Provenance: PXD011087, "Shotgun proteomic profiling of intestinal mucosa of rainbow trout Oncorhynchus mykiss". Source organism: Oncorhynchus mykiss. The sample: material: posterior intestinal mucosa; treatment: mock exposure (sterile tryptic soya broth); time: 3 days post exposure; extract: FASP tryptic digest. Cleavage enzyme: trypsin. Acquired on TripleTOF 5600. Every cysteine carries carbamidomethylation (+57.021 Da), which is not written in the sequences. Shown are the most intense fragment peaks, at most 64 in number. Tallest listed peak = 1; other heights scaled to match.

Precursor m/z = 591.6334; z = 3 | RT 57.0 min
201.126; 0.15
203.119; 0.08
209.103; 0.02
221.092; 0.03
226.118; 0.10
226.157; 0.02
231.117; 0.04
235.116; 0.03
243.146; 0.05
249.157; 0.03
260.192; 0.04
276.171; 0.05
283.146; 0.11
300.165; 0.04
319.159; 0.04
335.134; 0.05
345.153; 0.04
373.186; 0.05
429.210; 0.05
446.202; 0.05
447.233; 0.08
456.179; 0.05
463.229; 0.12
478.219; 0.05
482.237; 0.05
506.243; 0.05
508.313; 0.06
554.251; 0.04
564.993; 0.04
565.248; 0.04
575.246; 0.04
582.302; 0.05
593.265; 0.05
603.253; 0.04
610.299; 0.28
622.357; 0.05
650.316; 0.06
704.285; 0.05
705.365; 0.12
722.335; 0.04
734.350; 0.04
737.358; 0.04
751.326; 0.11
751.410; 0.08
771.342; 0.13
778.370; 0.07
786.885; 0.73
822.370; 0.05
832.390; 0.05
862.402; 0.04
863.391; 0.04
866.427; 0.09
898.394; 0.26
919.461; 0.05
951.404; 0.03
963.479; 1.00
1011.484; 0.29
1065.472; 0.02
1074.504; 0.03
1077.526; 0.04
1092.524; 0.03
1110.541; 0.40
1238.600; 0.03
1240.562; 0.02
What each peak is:
  201.126 b2
  221.092 int. YG
  243.146 int. NK
  260.192 y2
  276.171 int. KF
  300.165 int. GNK
  335.134 int. YGN
  447.233 int. GNKF
  463.229 int. YGNK
  482.237 y8 2+
  508.313 y4
  622.357 y5
  704.285 int. PDENFT
  705.365 y12 2+
  751.410 y6
  778.370 y13-NH3 2+
  786.885 y13 2+
  866.427 y7
  963.479 y8
  1092.524 y9-H2O
  1110.541 y9
Leading candidate: SIYGNKFPDENFTLK, 0.99
PTMs: none | Calculated mass: 1771.8781 Da | Matched intensity: 55% | Observed mass: 1771.878 Da